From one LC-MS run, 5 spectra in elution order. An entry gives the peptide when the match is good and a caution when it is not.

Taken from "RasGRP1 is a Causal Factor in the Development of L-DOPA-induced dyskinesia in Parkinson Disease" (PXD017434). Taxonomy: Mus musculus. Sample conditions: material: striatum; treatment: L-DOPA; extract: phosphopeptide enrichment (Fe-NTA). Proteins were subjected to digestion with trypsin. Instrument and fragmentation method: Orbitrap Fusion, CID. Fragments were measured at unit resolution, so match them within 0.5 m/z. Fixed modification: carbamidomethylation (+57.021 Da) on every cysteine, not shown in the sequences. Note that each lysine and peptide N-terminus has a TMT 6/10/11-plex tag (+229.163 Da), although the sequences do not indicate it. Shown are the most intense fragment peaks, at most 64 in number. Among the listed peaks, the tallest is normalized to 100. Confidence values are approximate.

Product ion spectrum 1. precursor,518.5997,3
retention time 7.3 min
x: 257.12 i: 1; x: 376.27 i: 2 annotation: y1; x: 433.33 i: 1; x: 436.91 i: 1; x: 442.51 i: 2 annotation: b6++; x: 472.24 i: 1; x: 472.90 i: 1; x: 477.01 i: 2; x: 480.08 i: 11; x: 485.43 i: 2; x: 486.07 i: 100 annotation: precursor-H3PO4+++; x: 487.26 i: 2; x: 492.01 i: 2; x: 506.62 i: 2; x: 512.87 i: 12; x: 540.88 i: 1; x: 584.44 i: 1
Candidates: {"RGS(ph)GSESAHK": "55%", "RGSGS(ph)ESAHK": "25%", "RGSGSES(ph)AHK": "15%"}
The fragments leave the site open.
Source protein: Regulator of G-protein signaling 7-binding protein (Rgs7bp, Q8BQP9)
Organism: Mus musculus

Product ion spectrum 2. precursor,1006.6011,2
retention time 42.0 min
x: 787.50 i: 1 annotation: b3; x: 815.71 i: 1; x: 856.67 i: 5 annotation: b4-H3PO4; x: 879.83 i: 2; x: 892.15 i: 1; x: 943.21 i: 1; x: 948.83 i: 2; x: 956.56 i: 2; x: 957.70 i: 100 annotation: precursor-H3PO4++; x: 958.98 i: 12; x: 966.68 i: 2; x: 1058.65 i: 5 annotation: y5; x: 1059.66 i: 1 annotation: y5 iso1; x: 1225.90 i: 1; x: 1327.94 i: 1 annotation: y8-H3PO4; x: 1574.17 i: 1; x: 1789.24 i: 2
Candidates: {"KAES(ph)PVKEK": "90%"}
PTMs: phosphorylation on S4
Theoretical neutral mass: 2011.1890 Da
Source protein: Neurofilament medium polypeptide (Nefm, P08553)
Organism: Mus musculus

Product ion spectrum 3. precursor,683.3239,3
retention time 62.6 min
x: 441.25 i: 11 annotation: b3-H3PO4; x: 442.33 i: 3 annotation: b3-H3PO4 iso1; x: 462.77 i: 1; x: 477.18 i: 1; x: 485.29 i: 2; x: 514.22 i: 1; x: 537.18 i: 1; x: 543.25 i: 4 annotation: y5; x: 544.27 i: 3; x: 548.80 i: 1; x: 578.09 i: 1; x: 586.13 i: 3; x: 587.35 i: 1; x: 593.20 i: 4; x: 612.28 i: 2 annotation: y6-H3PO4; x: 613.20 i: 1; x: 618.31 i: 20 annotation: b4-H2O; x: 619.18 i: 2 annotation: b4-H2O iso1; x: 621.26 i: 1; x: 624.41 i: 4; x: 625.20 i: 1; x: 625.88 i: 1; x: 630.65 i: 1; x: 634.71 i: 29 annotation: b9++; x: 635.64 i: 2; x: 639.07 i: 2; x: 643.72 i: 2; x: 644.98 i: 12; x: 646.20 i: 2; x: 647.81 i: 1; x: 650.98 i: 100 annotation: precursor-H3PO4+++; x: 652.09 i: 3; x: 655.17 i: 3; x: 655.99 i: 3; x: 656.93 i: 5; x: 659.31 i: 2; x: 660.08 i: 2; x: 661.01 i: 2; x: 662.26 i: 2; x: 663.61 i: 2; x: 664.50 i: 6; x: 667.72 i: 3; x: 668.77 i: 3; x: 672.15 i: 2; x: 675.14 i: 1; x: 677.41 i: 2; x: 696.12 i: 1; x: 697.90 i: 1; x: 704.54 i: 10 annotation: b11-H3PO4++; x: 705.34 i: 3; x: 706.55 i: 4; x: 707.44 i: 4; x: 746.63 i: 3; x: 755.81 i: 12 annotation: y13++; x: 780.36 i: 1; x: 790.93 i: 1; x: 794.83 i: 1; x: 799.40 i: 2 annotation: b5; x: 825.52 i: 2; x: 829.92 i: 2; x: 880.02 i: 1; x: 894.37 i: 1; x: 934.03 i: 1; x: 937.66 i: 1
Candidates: {"AAS(ph)PYSQRPAS(ph)PTAVR": "75%", "AAS(ph)PYS(ph)QRPASPTAVR": "10%"}
The fragments leave the site open.
Source protein: Plakophilin-4 (Pkp4, Q68FH0)
Organism: Mus musculus

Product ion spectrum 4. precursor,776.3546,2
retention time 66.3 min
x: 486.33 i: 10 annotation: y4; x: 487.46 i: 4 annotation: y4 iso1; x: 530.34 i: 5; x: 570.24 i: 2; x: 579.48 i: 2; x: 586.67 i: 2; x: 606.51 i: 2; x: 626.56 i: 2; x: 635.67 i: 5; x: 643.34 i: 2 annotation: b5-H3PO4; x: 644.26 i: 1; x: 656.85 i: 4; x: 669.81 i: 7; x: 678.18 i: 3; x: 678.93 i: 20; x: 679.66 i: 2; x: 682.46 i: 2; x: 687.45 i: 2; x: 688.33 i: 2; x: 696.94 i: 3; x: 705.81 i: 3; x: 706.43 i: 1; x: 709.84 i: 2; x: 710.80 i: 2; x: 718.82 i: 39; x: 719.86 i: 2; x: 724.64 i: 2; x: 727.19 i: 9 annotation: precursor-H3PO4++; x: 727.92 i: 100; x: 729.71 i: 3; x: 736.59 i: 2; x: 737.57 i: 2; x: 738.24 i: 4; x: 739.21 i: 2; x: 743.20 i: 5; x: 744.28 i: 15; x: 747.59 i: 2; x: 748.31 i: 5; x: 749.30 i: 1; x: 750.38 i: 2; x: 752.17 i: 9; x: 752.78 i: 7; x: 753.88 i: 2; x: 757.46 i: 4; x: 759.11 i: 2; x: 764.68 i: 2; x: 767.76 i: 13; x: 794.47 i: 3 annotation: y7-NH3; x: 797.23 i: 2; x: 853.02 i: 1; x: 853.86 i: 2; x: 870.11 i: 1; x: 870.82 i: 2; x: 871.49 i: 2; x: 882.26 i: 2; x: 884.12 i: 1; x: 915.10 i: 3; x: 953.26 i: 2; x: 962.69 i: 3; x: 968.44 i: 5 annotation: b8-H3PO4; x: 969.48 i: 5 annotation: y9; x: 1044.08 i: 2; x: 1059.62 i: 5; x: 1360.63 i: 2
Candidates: {"T(ph)ATSASAS(ph)PTLR": "50%", "TAT(ph)SASAS(ph)PTLR": "20%", "T(ph)ATSAS(ph)ASPTLR": "5%", "TAT(ph)SAS(ph)ASPTLR": "5%"}
The fragments leave the site open.
Source protein: Auxilin (Dnajc6, Q80TZ3)
Organism: Mus musculus

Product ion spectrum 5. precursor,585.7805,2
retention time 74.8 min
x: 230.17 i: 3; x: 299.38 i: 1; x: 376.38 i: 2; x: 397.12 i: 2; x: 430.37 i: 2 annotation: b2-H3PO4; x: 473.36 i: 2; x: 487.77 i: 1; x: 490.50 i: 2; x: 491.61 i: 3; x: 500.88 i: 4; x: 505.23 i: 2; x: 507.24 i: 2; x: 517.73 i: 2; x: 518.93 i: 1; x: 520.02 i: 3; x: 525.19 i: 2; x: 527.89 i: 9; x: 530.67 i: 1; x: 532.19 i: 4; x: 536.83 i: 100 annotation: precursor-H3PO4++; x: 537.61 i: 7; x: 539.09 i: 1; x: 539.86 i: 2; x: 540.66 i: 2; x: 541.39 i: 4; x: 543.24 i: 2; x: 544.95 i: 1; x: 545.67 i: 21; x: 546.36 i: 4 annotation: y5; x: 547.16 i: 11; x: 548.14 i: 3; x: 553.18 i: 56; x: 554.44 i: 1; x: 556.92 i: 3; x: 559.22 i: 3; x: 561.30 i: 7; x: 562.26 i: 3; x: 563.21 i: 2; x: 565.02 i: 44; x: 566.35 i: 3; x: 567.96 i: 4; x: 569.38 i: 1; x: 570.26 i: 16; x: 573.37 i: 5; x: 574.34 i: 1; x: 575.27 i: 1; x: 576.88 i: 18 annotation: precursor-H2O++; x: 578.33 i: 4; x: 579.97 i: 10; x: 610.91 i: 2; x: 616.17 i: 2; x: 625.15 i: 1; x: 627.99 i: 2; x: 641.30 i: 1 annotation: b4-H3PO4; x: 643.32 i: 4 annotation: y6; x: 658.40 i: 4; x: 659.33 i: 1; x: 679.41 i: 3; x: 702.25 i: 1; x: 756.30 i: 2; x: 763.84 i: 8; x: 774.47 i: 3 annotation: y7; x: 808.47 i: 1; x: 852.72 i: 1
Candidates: {"S(ph)MPNLGSR": "99%"}
PTMs: phosphorylation on S1
Theoretical neutral mass: 1169.5467 Da
Source protein: Adhesion G protein-coupled receptor L3 (Adgrl3, Q80TS3)
Organism: Mus musculus